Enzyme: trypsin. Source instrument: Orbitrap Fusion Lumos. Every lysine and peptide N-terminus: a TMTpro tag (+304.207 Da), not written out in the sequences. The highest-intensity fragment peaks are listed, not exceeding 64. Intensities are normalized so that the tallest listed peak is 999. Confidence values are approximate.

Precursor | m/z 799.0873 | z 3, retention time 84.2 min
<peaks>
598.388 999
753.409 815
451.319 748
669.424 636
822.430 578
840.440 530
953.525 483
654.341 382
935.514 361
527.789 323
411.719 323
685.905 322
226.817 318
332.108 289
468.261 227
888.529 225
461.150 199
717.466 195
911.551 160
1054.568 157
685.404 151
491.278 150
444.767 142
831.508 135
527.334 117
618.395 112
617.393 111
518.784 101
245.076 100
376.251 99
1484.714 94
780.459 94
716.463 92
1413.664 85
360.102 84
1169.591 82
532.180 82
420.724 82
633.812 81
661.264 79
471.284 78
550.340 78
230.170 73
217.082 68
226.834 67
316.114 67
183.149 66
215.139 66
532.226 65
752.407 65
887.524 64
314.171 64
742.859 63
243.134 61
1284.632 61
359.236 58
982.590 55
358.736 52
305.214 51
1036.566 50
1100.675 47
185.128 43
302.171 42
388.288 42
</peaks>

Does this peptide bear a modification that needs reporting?
None.

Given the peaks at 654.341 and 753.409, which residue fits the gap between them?
The difference is 99.068, which corresponds to valine (V), residue mass 99.068.

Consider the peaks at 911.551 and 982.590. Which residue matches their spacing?
That is a gap of 71.039, so it matches alanine (A) (residue mass 71.037).

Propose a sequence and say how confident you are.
{"ADYVSITDDEALEAFK": "99%"}

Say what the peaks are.
598.388 [y2] | 753.409 [b4] | 451.319 [y1] | 669.424 [y3] | 822.430 [b5-H2O] | 840.440 [b5] | 953.525 [b6] | 654.341 [b3] | 935.514 [b6-H2O] | 332.108 [TDD internal] | 461.150 [TDDE internal] | 911.551 [y5] | 1054.568 [b7] | 491.278 [b2] | 245.076 [DE internal] | 376.251 [b1] | 1484.714 [b11] | 780.459 [y4-H2O] | 1413.664 [b10] | 360.102 [DDE internal] | 1169.591 [b8] | 217.082 [TD internal] | 316.114 [DEA internal] | 215.139 [IT internal] | 314.171 [EAL internal] | 243.134 [LE internal] | 1284.632 [b9] | 982.590 [y6] | 305.214 [intact tag] | 1036.566 [b7-H2O] | 185.128 [AL internal] | 302.171 [SIT internal]

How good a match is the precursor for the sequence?
Using the theoretical m/z of 799.0890, one obtains an error of -2.1 ppm.